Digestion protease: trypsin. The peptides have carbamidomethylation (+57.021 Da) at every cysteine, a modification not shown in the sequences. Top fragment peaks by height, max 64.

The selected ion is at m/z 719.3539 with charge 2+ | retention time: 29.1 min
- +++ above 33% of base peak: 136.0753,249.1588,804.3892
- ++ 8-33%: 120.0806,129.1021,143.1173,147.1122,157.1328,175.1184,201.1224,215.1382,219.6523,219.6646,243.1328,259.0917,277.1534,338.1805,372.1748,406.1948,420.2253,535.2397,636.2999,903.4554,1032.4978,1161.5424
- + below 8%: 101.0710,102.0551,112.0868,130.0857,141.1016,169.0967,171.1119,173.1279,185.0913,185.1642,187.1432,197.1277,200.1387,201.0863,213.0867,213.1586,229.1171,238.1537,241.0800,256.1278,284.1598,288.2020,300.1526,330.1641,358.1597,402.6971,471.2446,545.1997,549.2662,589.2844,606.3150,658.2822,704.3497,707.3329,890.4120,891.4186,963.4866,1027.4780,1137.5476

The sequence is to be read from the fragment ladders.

In neutral form, the 2+ precursor at m/z 719.3539 has a mass of 1436.693 Da.

Beginning at water plus a proton (19.018), read the y ions from the C-terminus:
y1 147.1122: +128.0944 = K
y3 420.2253: +273.1131 = a gap that may be C(+57.02) + L/I, or S + W (this step gives no order)
y4 549.2662: +129.0409 = E
y5 636.2999: +87.0337 = S
y6 707.3329: +71.0330 = A
y7 804.3892: +97.0563 = P
y8 903.4554: +99.0662 = V
y9 1032.4978: +129.0424 = E
y10 1161.5424: +129.0446 = E
What remains between the final y ion and the whole peptide (MH+)? 276.16 = a gap that may be L/I + Y (this step gives no order)

b series | from N-terminus | start H+ (1.007):
b2 277.1534: +276.1461 = a gap that may be L/I + Y (this step gives no order)
b3 406.1948: +129.0414 = E
b4 535.2397: +129.0449 = E

From these steps alone: [gap 276.1461]EEVPASE[gap 273.1131]K.

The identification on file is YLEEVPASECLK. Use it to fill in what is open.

- YL: calculated 276.147, observed 276.1461
- C[Carbamidomethyl]L: calculated 273.115, observed 273.1131
Peptide mass: 1436.686 Da (calculated).

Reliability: 0.99
Fragment ions: 102.0551: imm E, 129.1021: y1-18, 130.0857: y1-17, 136.0753: imm Y, 141.1016: internal PA-28, 147.1122: y1, 169.0967: internal PA, 197.1277: internal VP, 201.1224: internal EV-28, 215.1382: internal LE-28, 229.1171: internal EV, 241.0800: internal EE-18, 243.1328: internal LE, 249.1588: a2, 256.1278: internal PAS, 259.0917: internal EE, 277.1534: b2, 358.1597: internal EEV, 372.1748: internal LEE, 402.6971: y7^2+, 406.1948: b3, 420.2253: y3, 471.2446: internal LEEV, 535.2397: b4, 545.1997: internal PASEC, 549.2662: y4, 636.2999: y5, 658.2822: internal PASECL, 707.3329: y6, 804.3892: y7, 903.4554: y8, 1032.4978: y9, 1161.5424: y10